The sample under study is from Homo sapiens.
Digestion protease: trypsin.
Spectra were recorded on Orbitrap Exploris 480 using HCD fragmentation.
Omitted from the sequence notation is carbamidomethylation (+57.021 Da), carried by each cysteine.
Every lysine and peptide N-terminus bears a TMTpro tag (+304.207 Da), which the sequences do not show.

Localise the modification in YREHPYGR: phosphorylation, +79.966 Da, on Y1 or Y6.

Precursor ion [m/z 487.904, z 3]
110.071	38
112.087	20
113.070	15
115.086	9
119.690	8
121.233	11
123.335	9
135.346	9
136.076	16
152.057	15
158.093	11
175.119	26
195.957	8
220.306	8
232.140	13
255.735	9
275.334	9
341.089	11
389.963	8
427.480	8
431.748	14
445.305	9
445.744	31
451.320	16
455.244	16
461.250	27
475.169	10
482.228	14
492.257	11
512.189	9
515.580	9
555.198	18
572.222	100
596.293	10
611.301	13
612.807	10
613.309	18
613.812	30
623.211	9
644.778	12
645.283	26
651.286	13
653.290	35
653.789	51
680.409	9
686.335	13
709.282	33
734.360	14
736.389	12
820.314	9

The site is Y6, and the peptide is written YREHPY[+79.9663]GR. With the modification on Y6 there is a fit to b4^2 at 445.744, y4 at 572.222 and y5 at 709.282; with it on Y1 there is not.

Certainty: 0.99
What each peak is:
y4	572.222
imm H	110.071
y5	709.282
b4^2	445.744
y1	175.119
imm R-NH3	112.087
y4-NH3	555.198
imm Y	136.076
parent-H3PO4^3	455.244
parent-NH3^3	482.228
y2	232.140
b3-NH3	736.389
y1-NH3	158.093
internal PY[+79.9663]	341.089
y3	475.169
y6-H2O	820.314